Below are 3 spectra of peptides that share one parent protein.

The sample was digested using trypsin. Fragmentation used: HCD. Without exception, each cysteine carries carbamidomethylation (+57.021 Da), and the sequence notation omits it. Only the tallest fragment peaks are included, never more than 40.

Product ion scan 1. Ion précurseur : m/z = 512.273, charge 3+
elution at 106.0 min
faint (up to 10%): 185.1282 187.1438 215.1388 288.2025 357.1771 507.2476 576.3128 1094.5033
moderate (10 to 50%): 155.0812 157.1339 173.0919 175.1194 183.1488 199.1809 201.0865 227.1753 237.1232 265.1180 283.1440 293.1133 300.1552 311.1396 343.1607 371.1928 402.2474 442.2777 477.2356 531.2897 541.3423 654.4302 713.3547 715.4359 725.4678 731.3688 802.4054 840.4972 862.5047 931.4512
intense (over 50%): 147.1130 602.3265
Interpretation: LILTYEAEAENIR (confidence 0.99)
Marked peaks: 602.3265 y5, 802.4054 y7, 199.1809 a2, 731.3688 y6, 531.2897 y4, 402.2474 y3, 227.1753 b2, 175.1194 y1, 237.1232 internal-TY-CO, 201.0865 internal-EA, 931.4512 y8, 265.1180 internal-TY, 713.3547 y6-H2O, 293.1133 internal-YE, 173.0919 internal-EA-CO, 507.2476 internal-LTYE, 1094.5033 y9, 357.1771 internal-ENI, 187.1438 internal-LT-CO, 215.1388 internal-LT, 288.2025 y2

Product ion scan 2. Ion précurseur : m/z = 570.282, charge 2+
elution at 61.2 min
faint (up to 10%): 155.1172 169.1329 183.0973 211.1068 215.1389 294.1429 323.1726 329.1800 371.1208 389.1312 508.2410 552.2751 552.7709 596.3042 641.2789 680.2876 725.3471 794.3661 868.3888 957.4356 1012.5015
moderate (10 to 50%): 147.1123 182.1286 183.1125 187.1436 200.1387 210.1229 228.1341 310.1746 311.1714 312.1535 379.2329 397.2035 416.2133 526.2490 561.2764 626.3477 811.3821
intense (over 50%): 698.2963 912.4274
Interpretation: QVTIGDESYK (confidence 0.99)
Marked peaks: 698.2963 y6, 912.4274 y8, 200.1387 a2, 561.2764 precursor-H2O++, 811.3821 y7, 526.2490 y4, 187.1436 internal-TI-CO, 397.2035 y3, 310.1746 y2, 312.1535 b3-NH3, 210.1229 b2-H2O, 147.1123 y1, 311.1714 b3-H2O, 228.1341 b2, 211.1068 b2-NH3, 508.2410 y4-H2O, 596.3042 b6-H2O, 641.2789 y5, 725.3471 b7-H2O, 329.1800 b3, 389.1312 internal-GDES, 215.1389 internal-TI, 680.2876 y6-H2O

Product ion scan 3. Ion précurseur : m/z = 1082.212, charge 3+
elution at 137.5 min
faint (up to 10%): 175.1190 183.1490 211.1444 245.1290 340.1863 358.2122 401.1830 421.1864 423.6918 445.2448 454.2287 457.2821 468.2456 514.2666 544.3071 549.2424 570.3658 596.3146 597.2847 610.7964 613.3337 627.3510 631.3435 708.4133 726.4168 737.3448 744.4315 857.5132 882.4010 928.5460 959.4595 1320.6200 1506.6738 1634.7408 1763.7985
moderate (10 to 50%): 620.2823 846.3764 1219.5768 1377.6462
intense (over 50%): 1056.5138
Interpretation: LSSPFLVLATQNPLEQEGTYPLPEAQMDR (confidence 0.98)
Marked peaks: 1056.5138 y9, 846.3764 y7, 1377.6462 y12, 1219.5768 y10, 620.2823 y5, 358.2122 internal-PFL, 726.4168 b7-H2O, 744.4315 b7, 423.6918 y7++, 175.1190 y1, 514.2666 b5-H2O, 183.1490 internal-PL-CO, 245.1290 internal-PF, 457.2821 internal-PFLV, 1320.6200 y11, 1634.7408 y14, 211.1444 internal-PL, 468.2456 internal-PLEQ, 570.3658 internal-PFLVL, 549.2424 y4, 959.4595 y8, 597.2847 internal-PLEQE, 340.1863 internal-PLE, 627.3510 b6-H2O, 1763.7985 y15, 445.2448 internal-SPFL, 882.4010 y15++, 454.2287 internal-NPLE, 928.5460 b9, 421.1864 y3, 857.5132 b8

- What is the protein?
  ATPase (B9G79_05365, A0A1Z3ND71, Bdellovibrio bacteriovorus).

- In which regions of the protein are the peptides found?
  QVTIGDESYK (133-142), LSSPFLVLATQNPLEQEGTYPLPEAQMDR (143-171), LILTYEAEAENIR (297-309).

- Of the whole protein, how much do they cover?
  Residue count: 52 covered of 324 total (16%).